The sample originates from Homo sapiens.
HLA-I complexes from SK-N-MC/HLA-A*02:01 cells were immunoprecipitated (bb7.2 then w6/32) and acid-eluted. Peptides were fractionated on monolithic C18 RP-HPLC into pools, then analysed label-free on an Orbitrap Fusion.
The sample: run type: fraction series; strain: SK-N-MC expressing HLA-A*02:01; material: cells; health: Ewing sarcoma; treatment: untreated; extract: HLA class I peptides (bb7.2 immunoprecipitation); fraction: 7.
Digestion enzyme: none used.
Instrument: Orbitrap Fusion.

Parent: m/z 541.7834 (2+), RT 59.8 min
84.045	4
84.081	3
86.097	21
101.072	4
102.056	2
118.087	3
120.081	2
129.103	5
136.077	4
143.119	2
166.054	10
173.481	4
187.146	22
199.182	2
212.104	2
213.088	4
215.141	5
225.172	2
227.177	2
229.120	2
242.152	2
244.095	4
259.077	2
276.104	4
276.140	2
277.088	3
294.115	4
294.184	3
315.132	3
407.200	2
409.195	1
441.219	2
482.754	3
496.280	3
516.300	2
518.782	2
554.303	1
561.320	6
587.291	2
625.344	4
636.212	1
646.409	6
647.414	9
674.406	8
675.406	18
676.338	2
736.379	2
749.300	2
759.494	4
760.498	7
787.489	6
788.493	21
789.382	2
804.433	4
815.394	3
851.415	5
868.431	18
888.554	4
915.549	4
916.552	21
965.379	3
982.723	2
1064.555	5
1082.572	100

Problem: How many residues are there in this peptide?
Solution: 9 residues.

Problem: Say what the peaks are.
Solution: 187.146 is a2; 86.097 is imm L/I; 868.431 is y7; 215.141 is b2; 804.433 is y7-CH4SO; 84.045 is imm Q-NH3; 625.344 is y5; 101.072 is imm Q; 84.081 is imm K-NH3; 294.184 is y2; 441.219 is y3; 120.081 is imm F; 789.382 is b7; 736.379 is y6-NH3; 554.303 is y4

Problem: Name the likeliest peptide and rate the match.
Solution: TLDQAIM(+15.99)KF, probability 99%
Apparently also in the isolation window: RLYGAILQM(+15.99) (2+, m/z 540.80): 166.054 is y1; 294.115 is y2; 407.200 is y3; 561.320 is b5; 674.406 is b6; 787.489 is b7; 915.549 is b8